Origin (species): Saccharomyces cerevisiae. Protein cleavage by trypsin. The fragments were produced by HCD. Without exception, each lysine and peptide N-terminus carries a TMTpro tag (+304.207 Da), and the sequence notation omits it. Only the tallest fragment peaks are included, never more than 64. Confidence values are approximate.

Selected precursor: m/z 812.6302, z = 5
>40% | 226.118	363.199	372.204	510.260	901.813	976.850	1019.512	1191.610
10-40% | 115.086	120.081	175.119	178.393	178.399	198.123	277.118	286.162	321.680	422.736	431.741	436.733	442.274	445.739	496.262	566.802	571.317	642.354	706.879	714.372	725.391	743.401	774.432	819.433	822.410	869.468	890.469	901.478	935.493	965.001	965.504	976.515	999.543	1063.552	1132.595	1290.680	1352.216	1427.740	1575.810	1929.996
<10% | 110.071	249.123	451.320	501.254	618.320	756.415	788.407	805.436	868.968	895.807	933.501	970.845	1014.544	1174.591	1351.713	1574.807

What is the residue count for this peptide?
It has 30 residues.

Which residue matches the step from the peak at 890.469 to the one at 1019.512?
A gap of 129.043 fits glutamate (E), residue mass 129.043.

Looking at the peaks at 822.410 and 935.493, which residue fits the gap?
Peak-to-peak difference 113.083; matches leucine or isoleucine (L/I), residue mass 113.084.

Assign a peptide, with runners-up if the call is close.
HEATFELPQPDKEPGTVFHVQQLGFTLNDR 99%

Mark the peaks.
* 110.071 = H immonium
* 120.081 = F immonium
* 175.119 = y1
* 198.123 = int PQ-CO
* 226.118 = int PQ
* 249.123 = int TF
* 277.118 = int FE
* 286.162 = b2++
* 321.680 = b3++
* 363.199 = b4-H2O++
* 372.204 = b4++
* 436.733 = b5-H2O++
* 442.274 = b1
* 445.739 = b5++
* 501.254 = b6-H2O++
* 510.260 = b6++
* 566.802 = b7++
* 571.317 = b2
* 618.320 = y5
* 642.354 = b3
* 714.372 = y12++
* 725.391 = b4-H2O
* 743.401 = b4
* 774.432 = int PDKE
* 822.410 = y7
* 890.469 = b5
* 901.478 = y21+++
* 901.813 = y21+++ isotope
* 935.493 = y8
* 965.001 = y17++
* 965.504 = y17++ isotope
* 976.515 = y23+++
* 976.850 = y23+++ isotope
* 999.543 = int PQPDKE
* 1019.512 = b6
* 1063.552 = y9
* 1132.595 = b7
* 1174.591 = y10-NH3
* 1191.610 = y10
* 1290.680 = y11
* 1351.713 = y21++
* 1352.216 = y21++ isotope
* 1427.740 = y12
* 1574.807 = y13
* 1575.810 = y13 isotope

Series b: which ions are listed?
b1, b2, b3, b4, b5, b6 and b7.

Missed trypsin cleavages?
The sequence shows 1: after K12.

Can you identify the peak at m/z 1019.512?
The peak at m/z 1019.512 is the ion b6, which here means the first 6 residues (HEATFE), charge 1+.